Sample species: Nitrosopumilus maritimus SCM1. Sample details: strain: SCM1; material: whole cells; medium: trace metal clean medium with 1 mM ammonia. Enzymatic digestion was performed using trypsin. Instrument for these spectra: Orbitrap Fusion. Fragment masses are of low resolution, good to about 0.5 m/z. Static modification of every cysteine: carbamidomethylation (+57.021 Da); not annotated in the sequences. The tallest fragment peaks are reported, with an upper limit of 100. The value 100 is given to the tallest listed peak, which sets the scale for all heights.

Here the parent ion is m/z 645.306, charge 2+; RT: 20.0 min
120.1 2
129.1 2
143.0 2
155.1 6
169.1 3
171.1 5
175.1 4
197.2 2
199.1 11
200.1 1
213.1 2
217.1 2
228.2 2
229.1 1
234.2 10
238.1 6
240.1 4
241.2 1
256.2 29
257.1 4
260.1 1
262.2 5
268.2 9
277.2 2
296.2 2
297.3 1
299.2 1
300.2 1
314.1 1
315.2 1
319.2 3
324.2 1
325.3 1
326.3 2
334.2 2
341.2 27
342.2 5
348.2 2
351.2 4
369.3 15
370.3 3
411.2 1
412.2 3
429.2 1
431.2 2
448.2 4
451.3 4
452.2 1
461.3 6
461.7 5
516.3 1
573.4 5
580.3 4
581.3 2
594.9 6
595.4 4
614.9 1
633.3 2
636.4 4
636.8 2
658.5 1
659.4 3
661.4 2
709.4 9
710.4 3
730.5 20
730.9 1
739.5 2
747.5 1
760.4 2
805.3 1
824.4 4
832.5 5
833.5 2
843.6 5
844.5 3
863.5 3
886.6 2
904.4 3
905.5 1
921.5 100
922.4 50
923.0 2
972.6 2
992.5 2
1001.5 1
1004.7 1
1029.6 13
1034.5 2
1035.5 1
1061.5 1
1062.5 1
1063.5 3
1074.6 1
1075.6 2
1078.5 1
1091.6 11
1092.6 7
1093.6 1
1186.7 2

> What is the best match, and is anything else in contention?
  TPGIPDEEFER (prob. 0.99)

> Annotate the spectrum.
| m/z | ion |
|---|---|
| 921.5 | y7 |
| 922.4 | y7 M+1 |
| 256.2 | b3 |
| 341.2 | a4 |
| 369.3 | b4 |
| 1091.6 | y9 |
| 199.1 | b2 |
| 709.4 | y5 |
| 1092.6 | y9 M+1 |
| 594.9 | y10++ |
| 238.1 | b3-H2O |
| 461.3 | y7++ |
| 171.1 | a2 |
| 636.4 | precursor-H2O++ |
| 175.1 | y1 |
| 351.2 | b4-H2O |
| 580.3 | y4 |
| 448.2 | b5-H2O |
| 824.4 | y6 |
| 451.3 | y3 |
| 370.3 | b4 M+1 |
| 710.4 | b7 |
| 904.4 | y7-NH3 |
| 1034.5 | y8 |
| 452.2 | y3 M+1 |
| 905.5 | y7-NH3 M+1 |
| 1035.5 | y8 M+1 |

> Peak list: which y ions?
y1, y3, y4, y5, y6, y7, y8, y9 and y10.

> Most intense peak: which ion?
What appears at m/z 921.5 is y7, namely the last 7 residues (PDEEFER), charge 1+.